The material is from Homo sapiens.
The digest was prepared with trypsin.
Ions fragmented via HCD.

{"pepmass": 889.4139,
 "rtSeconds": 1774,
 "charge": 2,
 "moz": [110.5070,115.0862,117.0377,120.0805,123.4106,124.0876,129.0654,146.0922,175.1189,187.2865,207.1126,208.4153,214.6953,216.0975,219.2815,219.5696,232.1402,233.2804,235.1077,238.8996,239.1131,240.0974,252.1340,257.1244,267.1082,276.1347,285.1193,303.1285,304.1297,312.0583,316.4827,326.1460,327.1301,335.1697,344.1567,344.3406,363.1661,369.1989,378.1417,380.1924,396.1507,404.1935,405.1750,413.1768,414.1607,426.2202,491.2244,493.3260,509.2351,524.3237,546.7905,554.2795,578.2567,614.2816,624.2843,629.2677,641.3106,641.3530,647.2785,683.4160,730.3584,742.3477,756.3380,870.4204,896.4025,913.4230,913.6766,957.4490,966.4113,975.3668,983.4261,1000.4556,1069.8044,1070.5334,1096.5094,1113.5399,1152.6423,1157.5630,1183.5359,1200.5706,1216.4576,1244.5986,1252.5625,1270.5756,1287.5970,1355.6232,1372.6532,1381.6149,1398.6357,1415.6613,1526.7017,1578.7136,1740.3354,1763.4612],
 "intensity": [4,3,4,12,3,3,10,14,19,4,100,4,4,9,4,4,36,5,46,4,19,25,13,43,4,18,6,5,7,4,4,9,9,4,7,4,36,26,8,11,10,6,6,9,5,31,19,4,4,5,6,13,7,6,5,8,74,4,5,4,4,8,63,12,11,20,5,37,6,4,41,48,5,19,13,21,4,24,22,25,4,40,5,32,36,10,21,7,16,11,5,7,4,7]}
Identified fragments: {"y1 +R": 175.1189, "y2 +G": 232.1402, "y3 +H": 369.1989, "y4 +G": 426.2202, "y5 +Q": 554.2795, "y6 +S": 641.3106, "y7 +D": 756.3380, "y8 +R[Deamidated]": 913.4230, "y9 +S": 1000.4556, "y10 +L": 1113.5399, "y11 +S": 1200.5706, "y12 +S": 1287.5970, "y13 +Q": 1415.6613, "b2 +SF": 235.1077, "b3 +Q": 363.1661, "b4 +Q": 491.2244, "b5 +S": 578.2567, "y6-NH3": 624.2843, "y8-NH3": 896.4025, "y9-NH3": 983.4261, "y10-NH3": 1096.5094, "y11-NH3": 1183.5359, "y12-NH3": 1270.5756, "y13-NH3": 1398.6357, "y14-NH3": 1526.7017, "b6-H2O": 647.2785, "a2": 207.1126, "a3": 335.1697, "int. QS": 216.0975, "int. QQ": 257.1244, "int. FQ": 276.1347, "int. QSS-H2O": 285.1193, "int. QSS": 303.1285, "int. QQS-H2O": 326.1460, "int. QQS": 344.1567, "int. FQQ": 404.1935, "immonium F": 120.0805}
Putative peptide: SFQQSSLSR[Deamidated]DSQGHGR, 99%
Molecular formula: C71H112N26O28; Calculated monoisotopic mass: 1776.8139 Da; Matched intensity: 65%; Bond coverage: 14 of 15; Taxon: Homo sapiens